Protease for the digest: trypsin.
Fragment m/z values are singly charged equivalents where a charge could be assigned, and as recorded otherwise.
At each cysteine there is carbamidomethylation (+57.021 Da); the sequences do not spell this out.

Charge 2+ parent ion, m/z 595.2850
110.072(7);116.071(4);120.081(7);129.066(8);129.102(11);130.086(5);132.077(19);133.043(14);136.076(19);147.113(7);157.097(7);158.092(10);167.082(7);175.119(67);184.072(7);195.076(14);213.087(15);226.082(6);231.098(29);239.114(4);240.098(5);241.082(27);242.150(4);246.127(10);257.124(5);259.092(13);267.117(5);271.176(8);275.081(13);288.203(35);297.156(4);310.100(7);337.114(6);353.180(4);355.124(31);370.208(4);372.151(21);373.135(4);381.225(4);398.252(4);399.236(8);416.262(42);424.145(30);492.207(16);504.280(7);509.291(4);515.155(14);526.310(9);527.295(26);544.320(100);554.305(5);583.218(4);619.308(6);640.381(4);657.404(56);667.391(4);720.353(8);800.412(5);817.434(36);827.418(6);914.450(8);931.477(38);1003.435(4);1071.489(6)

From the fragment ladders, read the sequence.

The neutral mass calculated from the precursor m/z 595.2850 and charge 2+ is 1188.555 Da.

y series, reading in from the C-terminus, initial value water plus a proton (19.018):
y1 175.119: +156.101 = R
y2 288.203: +113.084 = L/I
y3 416.262: +128.059 = Q
y4 544.320: +128.058 = Q
y5 657.404: +113.084 = L/I
y6 817.434: +160.030 = C(+57.02)
y7 931.477: +114.043 = N
Last y -> MH+ (whole peptide): 258.09 = a mass that would fit E + E

b series, reading in from the N-terminus, initial value a proton (1.007):
b2 259.092: +258.085 = a mass that would fit E + E
b3 373.135: +114.043 = N

Together the steps give <gap 258.085>NCLQQLR, with each open stretch written as its mass. Any L could be I.

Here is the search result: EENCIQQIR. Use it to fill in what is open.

258.085 = EE (calculated 258.085)
Calculated mass 1188.556 Da; observed 1188.555 Da.

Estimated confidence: 0.99
Identified fragments: 175.12: y(1) | 288.20: y(2) | 416.26: y(3) | 544.32: y(4) | 657.40: y(5) | 817.43: y(6) | 931.48: y(7) | 259.09: b(2) | 373.14: b(3) | 158.09: y(1)-NH3 | 271.18: y(2)-NH3 | 398.25: y(3)-H2O | 399.24: y(3)-NH3 | 526.31: y(4)-H2O | 527.30: y(4)-NH3 | 640.38: y(5)-NH3 | 800.41: y(6)-NH3 | 914.45: y(7)-NH3 | 241.08: b(2)-H2O | 355.12: b(3)-H2O | 515.16: b(4)-H2O | 231.10: a(2) | 242.15: internal IQ | 257.12: internal QQ | 275.08: internal NC | 370.21: internal IQQ | 133.04: imm C(cam)